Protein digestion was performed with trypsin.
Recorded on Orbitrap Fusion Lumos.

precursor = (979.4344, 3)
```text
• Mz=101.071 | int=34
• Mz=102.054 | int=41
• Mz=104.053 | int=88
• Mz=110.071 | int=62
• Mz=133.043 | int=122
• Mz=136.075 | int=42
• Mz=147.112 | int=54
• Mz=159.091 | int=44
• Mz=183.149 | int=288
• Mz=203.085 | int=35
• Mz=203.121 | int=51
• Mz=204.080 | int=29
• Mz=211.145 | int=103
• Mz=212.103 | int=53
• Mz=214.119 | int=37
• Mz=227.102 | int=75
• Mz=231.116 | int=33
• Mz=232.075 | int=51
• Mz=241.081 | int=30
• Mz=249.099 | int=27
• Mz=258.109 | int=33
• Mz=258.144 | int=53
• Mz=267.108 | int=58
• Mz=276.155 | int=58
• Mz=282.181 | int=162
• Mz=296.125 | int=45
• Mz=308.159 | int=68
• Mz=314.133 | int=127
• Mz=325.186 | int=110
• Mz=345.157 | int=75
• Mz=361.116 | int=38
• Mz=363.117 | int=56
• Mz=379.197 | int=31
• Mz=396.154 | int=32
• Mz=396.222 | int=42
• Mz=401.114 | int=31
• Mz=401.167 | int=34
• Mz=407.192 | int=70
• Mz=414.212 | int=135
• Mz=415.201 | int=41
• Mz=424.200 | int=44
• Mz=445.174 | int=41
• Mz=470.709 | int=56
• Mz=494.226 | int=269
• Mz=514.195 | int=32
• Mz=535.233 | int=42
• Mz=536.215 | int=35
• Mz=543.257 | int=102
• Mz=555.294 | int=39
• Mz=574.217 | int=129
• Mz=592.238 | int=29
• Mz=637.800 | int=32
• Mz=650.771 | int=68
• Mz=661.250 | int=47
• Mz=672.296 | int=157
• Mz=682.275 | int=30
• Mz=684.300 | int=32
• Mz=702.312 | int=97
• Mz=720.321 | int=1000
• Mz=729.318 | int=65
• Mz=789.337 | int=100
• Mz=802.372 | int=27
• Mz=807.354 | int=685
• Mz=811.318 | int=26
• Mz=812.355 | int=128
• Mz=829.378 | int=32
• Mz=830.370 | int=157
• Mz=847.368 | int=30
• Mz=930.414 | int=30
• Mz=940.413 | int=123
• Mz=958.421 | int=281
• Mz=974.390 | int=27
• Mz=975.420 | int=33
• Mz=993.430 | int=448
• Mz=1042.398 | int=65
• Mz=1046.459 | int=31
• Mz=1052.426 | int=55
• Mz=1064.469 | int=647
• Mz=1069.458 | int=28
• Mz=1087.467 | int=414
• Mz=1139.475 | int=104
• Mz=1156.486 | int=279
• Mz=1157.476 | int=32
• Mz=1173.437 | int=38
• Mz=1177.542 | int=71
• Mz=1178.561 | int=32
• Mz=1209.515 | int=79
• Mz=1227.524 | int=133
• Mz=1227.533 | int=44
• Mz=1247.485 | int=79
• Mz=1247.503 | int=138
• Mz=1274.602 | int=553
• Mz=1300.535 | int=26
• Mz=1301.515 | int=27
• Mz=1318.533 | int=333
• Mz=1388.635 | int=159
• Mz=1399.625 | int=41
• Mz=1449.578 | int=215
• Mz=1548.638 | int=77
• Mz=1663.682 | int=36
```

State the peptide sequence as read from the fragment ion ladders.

For the precursor at m/z 979.4344 in charge state 3+, the neutral mass is 2935.281 Da.

The y-ion series, read from the C-terminus, with a start of 19.018 (water plus a proton):
y1 147.112: +128.094 = K
y2 276.155: +129.043 = E
y3 407.192: +131.037 = M
y4 494.226: +87.034 = S
y6 720.321: +226.095 = perhaps E + P (order unknown)
y7 807.354: +87.033 = S
y8 993.430: +186.076 = W
y9 1064.469: +71.039 = A
y10 1177.542: +113.073 = L/I
y11 1274.602: +97.060 = P
y12 1388.635: +114.033 = N
Between the last y ion and the whole peptide (MH+): 1547.65 = a gap, not read here

b fragments, read from the N-terminus, starting with one proton (1.007):
b ion 414.212: +413.205 = a gap, not read here
b ion 543.257: +129.045 = E
b ion 672.296: +129.039 = E
b ion 729.318: +57.022 = G
b ion 830.370: +101.052 = T
b ion 958.421: +128.051 = Q
b ion 1087.467: +129.046 = E
b ion 1247.503: +160.036 = C(+57.02)
b ion 1318.533: +71.030 = A
b ion 1449.578: +131.045 = M
b ion 1548.638: +99.060 = V

Putting the steps together: {413.205}EEGTQEC(+57.02)AMVNPLAWS{226.095}SMEK. This is not a full sequence. Any L could be I.

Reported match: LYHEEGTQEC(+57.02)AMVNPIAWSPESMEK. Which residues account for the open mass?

LYH weighs 413.206, for the gap of 413.205.
PE weighs 226.095, for the gap of 226.095.
Total: 2935.283 Da calculated, 2935.281 Da from the precursor.

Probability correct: 99%
Interpreted peaks:
  101.071 imm. Q
  102.054 imm. E
  104.053 imm. M
  110.071 imm. H
  133.043 imm. C(cam)
  136.075 imm. Y
  147.112 y1
  159.091 imm. W
  183.149 internal PI-CO
  203.085 internal AM
  203.121 internal MV-CO
  204.080 internal C(+57.02)A-CO
  211.145 internal PI
  212.103 internal NP
  214.119 internal VN
  227.102 internal PE
  231.116 internal MV
  232.075 internal C(+57.02)A
  249.099 internal HE-H2O
  258.109 internal QE
  258.144 y2-H2O
  267.108 internal HE
  276.155 y2
  282.181 internal PIA
  296.125 internal SPE-H2O
  314.133 internal SPE
  325.186 internal NPI
  345.157 internal MVN
  361.116 internal EC(+57.02)A
  363.117 internal C(+57.02)AM
  396.222 internal NPIA
  401.167 internal SPES
  407.192 y3
  414.212 b3
  445.174 internal PESM
  470.709 b8-H2O 2+
  494.226 y4
  535.233 b9-H2O 2+
  543.257 b4
  555.294 internal PIAWS
  574.217 internal PESME
  637.800 y11 2+
  650.771 b11-H2O 2+
  672.296 b5
  702.312 y6-H2O
  720.321 y6
  729.318 b6
  789.337 y7-H2O
  802.372 a7
  807.354 y7
  812.355 b7-H2O
  830.370 b7
  940.413 b8-H2O
  958.421 b8
  975.420 y8-H2O
  993.430 y8
  1046.459 y9-H2O
  1064.469 y9
  1069.458 b9-H2O
  1087.467 b9
  1177.542 y10
  1247.503 b10
  1274.602 y11
  1300.535 b11-H2O
  1301.515 b11-NH3
  1318.533 b11
  1388.635 y12
  1449.578 b12
  1548.638 b13